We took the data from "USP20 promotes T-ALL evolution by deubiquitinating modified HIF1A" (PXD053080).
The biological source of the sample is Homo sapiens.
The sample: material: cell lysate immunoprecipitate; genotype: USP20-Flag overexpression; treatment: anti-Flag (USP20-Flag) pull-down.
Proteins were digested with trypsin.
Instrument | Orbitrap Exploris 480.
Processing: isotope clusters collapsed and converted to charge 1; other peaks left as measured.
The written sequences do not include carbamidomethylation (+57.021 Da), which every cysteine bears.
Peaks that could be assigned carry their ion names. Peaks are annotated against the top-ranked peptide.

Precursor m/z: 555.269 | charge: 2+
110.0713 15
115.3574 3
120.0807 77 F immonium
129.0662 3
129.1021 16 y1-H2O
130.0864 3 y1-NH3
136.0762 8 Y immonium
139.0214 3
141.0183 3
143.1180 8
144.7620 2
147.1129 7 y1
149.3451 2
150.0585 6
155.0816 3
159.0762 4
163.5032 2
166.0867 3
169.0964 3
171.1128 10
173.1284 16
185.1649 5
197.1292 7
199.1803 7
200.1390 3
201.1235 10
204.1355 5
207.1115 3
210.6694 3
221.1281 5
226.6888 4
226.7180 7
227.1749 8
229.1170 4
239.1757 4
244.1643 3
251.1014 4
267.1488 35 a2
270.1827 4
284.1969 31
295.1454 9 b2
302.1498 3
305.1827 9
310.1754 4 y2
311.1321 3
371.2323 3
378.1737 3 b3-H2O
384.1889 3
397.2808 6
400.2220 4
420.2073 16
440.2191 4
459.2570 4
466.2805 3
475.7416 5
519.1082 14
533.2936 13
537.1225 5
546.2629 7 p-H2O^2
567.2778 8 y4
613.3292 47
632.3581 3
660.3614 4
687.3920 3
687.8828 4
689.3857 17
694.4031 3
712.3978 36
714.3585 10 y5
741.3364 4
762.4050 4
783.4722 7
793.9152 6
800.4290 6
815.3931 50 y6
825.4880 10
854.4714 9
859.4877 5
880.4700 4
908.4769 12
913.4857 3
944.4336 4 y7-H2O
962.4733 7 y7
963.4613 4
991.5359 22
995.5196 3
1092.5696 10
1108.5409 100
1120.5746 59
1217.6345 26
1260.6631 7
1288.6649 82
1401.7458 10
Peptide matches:
  FFTFEQYK, probability 99%
Calculated monoisotopic mass: 1108.5229 Da
Intensity explained: 24%
Bonds covered: 6 of 7
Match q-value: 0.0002
Protein match: Mitochondrial 2-oxodicarboxylate carrier (SLC25A21, Q9BQT8)
Location: 91-98
Precursor neutral mass: 1108.523 Da
Order not shown by the fragments: E5-Q6